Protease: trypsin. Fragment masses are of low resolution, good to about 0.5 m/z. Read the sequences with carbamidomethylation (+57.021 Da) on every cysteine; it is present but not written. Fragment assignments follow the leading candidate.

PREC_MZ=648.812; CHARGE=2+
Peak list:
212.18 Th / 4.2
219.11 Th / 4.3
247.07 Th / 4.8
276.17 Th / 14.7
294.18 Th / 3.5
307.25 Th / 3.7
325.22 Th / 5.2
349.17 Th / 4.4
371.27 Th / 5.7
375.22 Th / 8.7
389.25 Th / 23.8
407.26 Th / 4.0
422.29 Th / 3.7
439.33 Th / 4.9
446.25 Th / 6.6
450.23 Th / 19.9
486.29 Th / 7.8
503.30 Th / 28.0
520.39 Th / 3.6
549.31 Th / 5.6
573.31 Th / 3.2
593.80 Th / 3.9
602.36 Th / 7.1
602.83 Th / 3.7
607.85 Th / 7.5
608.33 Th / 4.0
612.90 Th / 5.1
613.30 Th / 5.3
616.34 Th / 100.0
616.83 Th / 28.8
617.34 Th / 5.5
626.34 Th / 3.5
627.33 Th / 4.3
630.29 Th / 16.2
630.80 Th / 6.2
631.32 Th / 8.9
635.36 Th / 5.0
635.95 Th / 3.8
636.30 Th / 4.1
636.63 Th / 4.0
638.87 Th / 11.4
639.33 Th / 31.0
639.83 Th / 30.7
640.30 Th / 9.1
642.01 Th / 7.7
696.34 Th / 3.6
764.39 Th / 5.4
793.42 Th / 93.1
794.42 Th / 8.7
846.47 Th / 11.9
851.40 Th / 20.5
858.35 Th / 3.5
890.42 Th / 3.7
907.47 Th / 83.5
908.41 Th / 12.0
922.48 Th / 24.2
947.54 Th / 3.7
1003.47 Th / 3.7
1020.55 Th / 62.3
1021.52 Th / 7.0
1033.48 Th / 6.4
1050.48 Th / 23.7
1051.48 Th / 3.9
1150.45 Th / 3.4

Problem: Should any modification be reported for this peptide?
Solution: Yes, the peptide bears oxidation on M1 and oxidation on M10.

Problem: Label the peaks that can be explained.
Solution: 294.18 -> y2; 407.26 -> y3; 520.39 -> y4; 635.36 -> y5; 764.39 -> y6; 851.40 -> y7; 922.48 -> y8; 1050.48 -> y9; 247.07 -> b2; 375.22 -> b3; 446.25 -> b4; 890.42 -> b8; 1003.47 -> b9; 1150.45 -> b10; 276.17 -> y2-H2O; 389.25 -> y3-H2O; 503.30 -> y4-NH3; 1033.48 -> y9-NH3; 219.11 -> a2; 639.33 -> prec-H2O^2; 1051.48 -> y9 M+1

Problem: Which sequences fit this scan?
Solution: M(ox)VQASEDLLM(ox)K (prob. 0.99)

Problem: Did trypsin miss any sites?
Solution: No missed cleavages.

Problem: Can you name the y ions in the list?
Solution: y2, y3, y4, y5, y6, y7, y8 and y9.

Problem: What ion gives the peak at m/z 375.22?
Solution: The ion b3 accounts for m/z 375.22: the first 3 residues (MVQ), charge 1+.

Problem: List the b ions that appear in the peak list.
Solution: b2, b3, b4, b8, b9 and b10.